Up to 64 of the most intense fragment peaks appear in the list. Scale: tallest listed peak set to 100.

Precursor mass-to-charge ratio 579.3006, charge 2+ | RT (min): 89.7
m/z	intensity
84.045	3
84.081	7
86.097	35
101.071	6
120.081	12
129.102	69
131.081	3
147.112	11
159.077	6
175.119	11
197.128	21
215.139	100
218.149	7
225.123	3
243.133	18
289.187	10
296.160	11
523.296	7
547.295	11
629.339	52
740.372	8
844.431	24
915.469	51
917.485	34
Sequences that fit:
1. EIASQGPWAAK (very strong)
Backbone bonds with an ion: 6 of 10 | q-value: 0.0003 | Organism: Pseudomonas putida | Precursor neutral mass: 1156.587 Da
Fragment annotation: 215.139 is a2+; 129.102 is y1-H2O+; 629.339 is y6+; 915.469 is y9+; 86.097 is immonium L/I; 844.431 is y8+; 243.133 is b2+; 296.160 is b3-H2O+; 147.112 is y1+; 289.187 is y3+; 740.372 is y7-NH3+; 84.081 is immonium K-NH3; 218.149 is y2+; 101.071 is immonium Q; 159.077 is int. AS; 225.123 is b2-H2O+; 131.081 is int. AS-CO; 84.045 is immonium E-H2O

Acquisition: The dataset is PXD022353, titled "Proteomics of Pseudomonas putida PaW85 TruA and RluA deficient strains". The sample derives from Pseudomonas putida KT2440. Experimental condition: strain: PaW85 (KT2440 isogenic); material: whole cells; genotype: wild type; medium: M9 glucose + casamino acids; time: mid-log phase. Digestion protease: trypsin. Acquired on LTQ Orbitrap XL.